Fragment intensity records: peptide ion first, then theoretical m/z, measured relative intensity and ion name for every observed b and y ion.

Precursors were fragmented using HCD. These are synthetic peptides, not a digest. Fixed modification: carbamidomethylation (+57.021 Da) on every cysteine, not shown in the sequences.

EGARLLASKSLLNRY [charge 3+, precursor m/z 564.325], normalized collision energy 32
mz: 182.081 height: 17 ion: y1;
mz: 187.071 height: 2 ion: b2;
mz: 320.692 height: 2 ion: b6 2+;
mz: 338.182 height: 4 ion: y2;
mz: 339.700 height: 2 ion: y5 2+;
mz: 356.211 height: 2 ion: b7 2+;
mz: 383.216 height: 2 ion: y6 2+;
mz: 414.210 height: 4 ion: b4;
mz: 447.264 height: 16 ion: y7 2+;
mz: 452.225 height: 29 ion: y3;
mz: 463.775 height: 6 ion: b9 2+;
mz: 490.780 height: 8 ion: y8 2+;
mz: 507.291 height: 34 ion: b10 2+;
mz: 526.298 height: 5 ion: y9 2+;
mz: 527.294 height: 5 ion: b5;
mz: 563.833 height: 11 ion: b11 2+;
mz: 565.309 height: 72 ion: y4;
mz: 582.840 height: 2 ion: y10 2+;
mz: 620.375 height: 1 ion: b12 2+;
mz: 639.382 height: 1 ion: y11 2+;
mz: 640.378 height: 17 ion: b6;
mz: 678.393 height: 40 ion: y5;
mz: 711.415 height: 33 ion: b7;
mz: 755.447 height: 1 ion: b14 2+;
mz: 765.425 height: 100 ion: y6;
mz: 798.447 height: 35 ion: b8;
mz: 893.520 height: 6 ion: y7;
mz: 926.542 height: 10 ion: b9;
mz: 980.552 height: 4 ion: y8;
mz: 1051.589 height: 2 ion: y9

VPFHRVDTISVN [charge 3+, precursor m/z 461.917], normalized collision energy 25
mz: 133.061 height: 100 ion: y1;
mz: 197.128 height: 3 ion: b2;
mz: 232.129 height: 4 ion: y2;
mz: 426.230 height: 3 ion: b7 2+;
mz: 476.754 height: 12 ion: b8 2+;
mz: 533.293 height: 19 ion: y5;
mz: 576.812 height: 81 ion: b10 2+;
mz: 626.346 height: 12 ion: b11 2+;
mz: 952.500 height: 1 ion: b8;
mz: 1152.616 height: 3 ion: b10

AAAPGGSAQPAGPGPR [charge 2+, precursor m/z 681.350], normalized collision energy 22
mz: 143.081 height: 1 ion: b2;
mz: 214.119 height: 2 ion: b3;
mz: 483.267 height: 1 ion: y5;
mz: 512.246 height: 1 ion: b7;
mz: 574.794 height: 100 ion: y13 2+;
mz: 583.283 height: 1 ion: b8;
mz: 610.313 height: 21 ion: y14 2+;
mz: 651.357 height: 10 ion: y7;
mz: 711.342 height: 5 ion: b9;
mz: 779.416 height: 3 ion: y8;
mz: 850.453 height: 2 ion: y9;
mz: 937.485 height: 1 ion: y10;
mz: 994.506 height: 1 ion: y11;
mz: 1051.528 height: 2 ion: y12;
mz: 1148.581 height: 5 ion: y13

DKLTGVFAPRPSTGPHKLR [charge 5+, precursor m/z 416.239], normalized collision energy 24
mz: 325.708 height: 2 ion: y5 2+;
mz: 354.219 height: 1 ion: y6 2+;
mz: 415.911 height: 79 ion: y11 3+;
mz: 416.298 height: 5 ion: y3;
mz: 439.590 height: 33 ion: y12 3+;
mz: 488.613 height: 100 ion: y13 3+;
mz: 496.785 height: 1 ion: y9 2+;
mz: 515.282 height: 19 ion: b5;
mz: 521.635 height: 2 ion: y14 3+;
mz: 540.642 height: 2 ion: y15 3+;
mz: 553.357 height: 1 ion: y4;
mz: 614.351 height: 8 ion: b6;
mz: 623.362 height: 11 ion: y11 2+;
mz: 658.881 height: 2 ion: y12 2+;
mz: 761.419 height: 2 ion: b7

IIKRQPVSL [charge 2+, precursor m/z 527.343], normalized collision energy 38
mz: 132.102 height: 38 ion: y1;
mz: 219.134 height: 36 ion: y2;
mz: 227.175 height: 12 ion: b2;
mz: 320.219 height: 7 ion: b5 2+;
mz: 368.745 height: 5 ion: b6 2+;
mz: 414.259 height: 11 ion: y7 2+;
mz: 415.255 height: 3 ion: y4;
mz: 418.279 height: 7 ion: b7 2+;
mz: 461.795 height: 4 ion: b8 2+;
mz: 470.801 height: 15 ion: y8 2+;
mz: 511.371 height: 13 ion: b4;
mz: 639.430 height: 27 ion: b5;
mz: 699.415 height: 26 ion: y6;
mz: 736.483 height: 4 ion: b6;
mz: 827.510 height: 100 ion: y7;
mz: 835.551 height: 13 ion: b7;
mz: 922.583 height: 5 ion: b8;
mz: 940.594 height: 36 ion: y8

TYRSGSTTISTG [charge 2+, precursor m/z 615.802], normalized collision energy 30
mz: 177.087 height: 57 ion: y2;
mz: 264.119 height: 32 ion: y3;
mz: 265.118 height: 2 ion: b2;
mz: 377.180 height: 2 ion: b7 2+;
mz: 421.219 height: 6 ion: b3;
mz: 427.704 height: 13 ion: b8 2+;
mz: 484.246 height: 5 ion: b9 2+;
mz: 527.762 height: 16 ion: b10 2+;
mz: 652.305 height: 6 ion: b6;
mz: 753.353 height: 17 ion: b7;
mz: 810.384 height: 8 ion: y9;
mz: 854.400 height: 92 ion: b8;
mz: 966.485 height: 3 ion: y10;
mz: 967.484 height: 100 ion: b9;
mz: 1054.516 height: 42 ion: b10

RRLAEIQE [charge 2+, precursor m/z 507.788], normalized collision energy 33
mz: 148.060 height: 15 ion: y1;
mz: 249.169 height: 4 ion: b4 2+;
mz: 276.119 height: 17 ion: y2;
mz: 313.210 height: 7 ion: b2;
mz: 313.690 height: 100 ion: b5 2+;
mz: 370.232 height: 28 ion: b6 2+;
mz: 389.203 height: 4 ion: y3;
mz: 434.262 height: 92 ion: b7 2+;
mz: 497.331 height: 5 ion: b4;
mz: 626.373 height: 11 ion: b5;
mz: 739.457 height: 12 ion: b6;
mz: 858.468 height: 3 ion: y7

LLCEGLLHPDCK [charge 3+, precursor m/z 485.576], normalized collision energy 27
mz: 147.113 height: 2 ion: y1;
mz: 227.175 height: 17 ion: b2;
mz: 307.143 height: 32 ion: y2;
mz: 328.645 height: 3 ion: y5 2+;
mz: 385.187 height: 2 ion: y6 2+;
mz: 387.206 height: 3 ion: b3;
mz: 422.170 height: 3 ion: y3;
mz: 470.239 height: 11 ion: y8 2+;
mz: 519.223 height: 44 ion: y4;
mz: 534.761 height: 15 ion: y9 2+;
mz: 573.270 height: 5 ion: b5;
mz: 614.776 height: 100 ion: y10 2+;
mz: 656.282 height: 15 ion: y5;
mz: 671.318 height: 28 ion: y11 2+;
mz: 686.354 height: 1 ion: b6;
mz: 769.366 height: 10 ion: y6;
mz: 882.450 height: 2 ion: y7;
mz: 939.472 height: 14 ion: y8;
mz: 1068.514 height: 5 ion: y9

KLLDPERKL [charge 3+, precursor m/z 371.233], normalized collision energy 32
mz: 132.102 height: 10 ion: y1;
mz: 208.653 height: 4 ion: y3 2+;
mz: 242.186 height: 7 ion: b2;
mz: 260.197 height: 9 ion: y2;
mz: 321.700 height: 94 ion: y5 2+;
mz: 355.270 height: 4 ion: b3;
mz: 379.214 height: 6 ion: y6 2+;
mz: 416.298 height: 23 ion: y3;
mz: 435.756 height: 2 ion: y7 2+;
mz: 470.297 height: 12 ion: b4;
mz: 545.341 height: 71 ion: y4;
mz: 642.393 height: 100 ion: y5;
mz: 757.420 height: 28 ion: y6;
mz: 870.504 height: 13 ion: y7

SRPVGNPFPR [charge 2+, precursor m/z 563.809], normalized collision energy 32
mz: 175.119 height: 18 ion: y1;
mz: 244.140 height: 33 ion: b2;
mz: 272.172 height: 5 ion: y2;
mz: 306.167 height: 2 ion: b6 2+;
mz: 354.693 height: 5 ion: b7 2+;
mz: 442.243 height: 21 ion: y8 2+;
mz: 516.293 height: 14 ion: y4;
mz: 611.326 height: 33 ion: b6;
mz: 630.336 height: 5 ion: y5;
mz: 687.357 height: 17 ion: y6;
mz: 786.426 height: 5 ion: y7;
mz: 855.447 height: 18 ion: b8;
mz: 883.478 height: 100 ion: y8

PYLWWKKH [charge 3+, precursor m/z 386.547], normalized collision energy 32
mz: 156.077 height: 100 ion: y1;
mz: 261.123 height: 30 ion: b2;
mz: 284.172 height: 25 ion: y2;
mz: 374.207 height: 12 ion: b3;
mz: 392.716 height: 11 ion: y5 2+;
mz: 412.267 height: 24 ion: y3;
mz: 449.258 height: 9 ion: y6 2+;
mz: 530.790 height: 5 ion: y7 2+;
mz: 560.287 height: 3 ion: b4;
mz: 598.346 height: 32 ion: y4;
mz: 784.425 height: 21 ion: y5;
mz: 897.509 height: 3 ion: y6

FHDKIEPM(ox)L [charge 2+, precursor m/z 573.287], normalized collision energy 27
mz: 132.102 height: 3 ion: y1;
mz: 279.137 height: 16 ion: y2;
mz: 285.135 height: 88 ion: b2;
mz: 376.190 height: 100 ion: y3;
mz: 385.695 height: 1 ion: b6 2+;
mz: 400.162 height: 13 ion: b3;
mz: 499.752 height: 74 ion: y8 2+;
mz: 505.233 height: 5 ion: y4;
mz: 507.739 height: 70 ion: b8 2+;
mz: 528.257 height: 9 ion: b4;
mz: 618.317 height: 1 ion: y5;
mz: 641.341 height: 16 ion: b5;
mz: 746.412 height: 6 ion: y6;
mz: 770.383 height: 77 ion: b6;
mz: 861.439 height: 73 ion: y7;
mz: 867.436 height: 6 ion: b7;
mz: 998.498 height: 5 ion: y8;
mz: 1014.471 height: 4 ion: b8